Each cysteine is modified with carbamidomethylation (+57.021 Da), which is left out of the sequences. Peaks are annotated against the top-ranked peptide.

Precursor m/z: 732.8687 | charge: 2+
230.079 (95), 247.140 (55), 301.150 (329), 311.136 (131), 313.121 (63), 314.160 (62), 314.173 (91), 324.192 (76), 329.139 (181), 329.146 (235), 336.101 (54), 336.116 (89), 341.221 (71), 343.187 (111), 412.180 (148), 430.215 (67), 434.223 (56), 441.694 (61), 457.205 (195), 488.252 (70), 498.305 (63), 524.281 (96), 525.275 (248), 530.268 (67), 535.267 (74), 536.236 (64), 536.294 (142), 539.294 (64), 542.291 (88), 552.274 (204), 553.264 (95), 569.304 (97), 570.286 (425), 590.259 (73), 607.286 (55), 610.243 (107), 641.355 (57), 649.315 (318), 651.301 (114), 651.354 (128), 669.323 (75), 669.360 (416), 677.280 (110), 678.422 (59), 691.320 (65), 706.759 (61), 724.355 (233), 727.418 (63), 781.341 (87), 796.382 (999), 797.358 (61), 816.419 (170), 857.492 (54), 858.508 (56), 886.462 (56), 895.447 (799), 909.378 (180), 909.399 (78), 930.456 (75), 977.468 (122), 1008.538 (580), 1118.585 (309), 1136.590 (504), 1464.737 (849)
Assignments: y4+ = 434.22, y5+ +T = 535.27, y6+ +N = 649.32, y7+ +F = 796.38, y8+ +V = 895.45, y9+ +L = 1008.54, y10+ +Q = 1136.59, b3+ +N(deam)GG = 230.08, b4+ +V = 329.15, b5+ +Q = 457.21, b6+ +L = 570.29, b7+ +V = 669.36, b8+ +F = 816.42, b9+ +N = 930.46, y10-H2O+ = 1118.59, b4-H2O+ = 311.14, b6-H2O+ = 552.27, b6-NH3+ = 553.26, b7-H2O+ = 651.35, a4+ = 301.15, a6+ = 542.29, precursor-NH3++ = 724.36, precursor+ = 1464.74
Proposed peptide: N(deam)GGVQLVFNTTEGK
Assignment confidence: 98%
Theoretical neutral mass: 1463.7256 Da | Cleavages seen: 8 of 13 | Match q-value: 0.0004 | Source protein: Carbamoyl phosphate synthase large chain (carB, Q9A4D6) | Residues: 1033-1046 | Neutral mass: 1463.723 Da

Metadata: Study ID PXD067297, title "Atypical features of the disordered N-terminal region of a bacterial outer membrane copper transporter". The sample under study is from Caulobacter vibrioides NA1000. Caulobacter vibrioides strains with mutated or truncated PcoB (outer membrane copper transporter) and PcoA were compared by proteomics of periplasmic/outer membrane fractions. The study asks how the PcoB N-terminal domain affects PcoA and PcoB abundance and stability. Sample details: strain: NA1000; medium: PYE. Enzymatic digestion was performed using trypsin. Spectra were acquired on timsTOF Pro.